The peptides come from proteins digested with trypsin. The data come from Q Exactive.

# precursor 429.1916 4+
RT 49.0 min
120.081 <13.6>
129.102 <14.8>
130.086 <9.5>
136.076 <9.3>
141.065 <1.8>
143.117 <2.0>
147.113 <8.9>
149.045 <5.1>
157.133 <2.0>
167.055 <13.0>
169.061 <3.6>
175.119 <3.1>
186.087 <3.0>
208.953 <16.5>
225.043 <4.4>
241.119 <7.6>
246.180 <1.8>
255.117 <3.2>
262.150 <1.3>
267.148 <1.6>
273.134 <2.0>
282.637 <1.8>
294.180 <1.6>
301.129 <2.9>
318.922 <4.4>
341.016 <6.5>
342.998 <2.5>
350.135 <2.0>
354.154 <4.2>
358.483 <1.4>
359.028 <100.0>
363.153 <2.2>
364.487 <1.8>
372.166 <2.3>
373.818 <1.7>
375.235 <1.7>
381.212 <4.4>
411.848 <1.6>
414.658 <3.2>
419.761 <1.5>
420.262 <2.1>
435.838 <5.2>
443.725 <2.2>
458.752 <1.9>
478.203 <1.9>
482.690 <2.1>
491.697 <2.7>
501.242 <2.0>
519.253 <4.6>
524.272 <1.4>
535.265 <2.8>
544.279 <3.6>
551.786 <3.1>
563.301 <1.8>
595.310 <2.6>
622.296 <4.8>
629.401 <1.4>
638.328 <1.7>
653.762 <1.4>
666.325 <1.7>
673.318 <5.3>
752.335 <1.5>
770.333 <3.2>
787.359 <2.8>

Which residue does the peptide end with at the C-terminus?
K = lysine.

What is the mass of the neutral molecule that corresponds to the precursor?
Subtract 1.00728 from the m/z and multiply the result by 4: 1712.737 Da.

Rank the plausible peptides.
HYAHTDCPGHADYVK - 99%

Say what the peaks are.
y1	147.113
y2	246.180
y4	524.272
y5	595.310
y8^2	443.725
b2	301.129
b3	372.166
b4^2	255.117
b6^2	363.153
b7^2	414.658
b9^2	491.697
b10^3	373.818
b12^3	435.838
y1-H2O	129.102
y1-NH3	130.086
b3-H2O	354.154
b9-H2O^2	482.690
a2	273.134
imm(Y)	136.076

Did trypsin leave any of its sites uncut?
Missed cleavages: none.